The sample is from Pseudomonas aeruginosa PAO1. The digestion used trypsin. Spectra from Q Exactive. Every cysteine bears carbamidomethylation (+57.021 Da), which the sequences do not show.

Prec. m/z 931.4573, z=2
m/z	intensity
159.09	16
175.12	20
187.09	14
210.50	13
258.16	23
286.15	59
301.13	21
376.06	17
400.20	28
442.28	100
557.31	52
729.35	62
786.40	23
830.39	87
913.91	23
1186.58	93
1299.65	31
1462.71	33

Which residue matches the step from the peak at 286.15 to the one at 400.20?
Spacing 114.05 -> asparagine (N), residue mass 114.04.

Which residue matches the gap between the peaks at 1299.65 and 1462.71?
The separation is 163.06, consistent with tyrosine (Y) at residue mass 163.06.

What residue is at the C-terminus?
R, arginine.

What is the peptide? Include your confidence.
VWNYLDQLTGDDGPIR
ID confidence: almost certain
Also possible: none

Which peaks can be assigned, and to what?
159.09 → imm(W)
175.12 → y(1)
258.16 → a(2)
286.15 → b(2)
301.13 → internal WN
400.20 → b(3)
442.28 → y(4)
557.31 → y(5)
729.35 → y(7)
830.39 → y(8)
1186.58 → y(11)
1299.65 → y(12)
1462.71 → y(13)

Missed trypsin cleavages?
There are none.

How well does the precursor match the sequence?
Computed m/z 931.4576, giving -0.3 ppm error.

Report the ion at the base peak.
The signal at m/z 442.28 is annotated y(4): the last 4 residues (GPIR), charge 1+.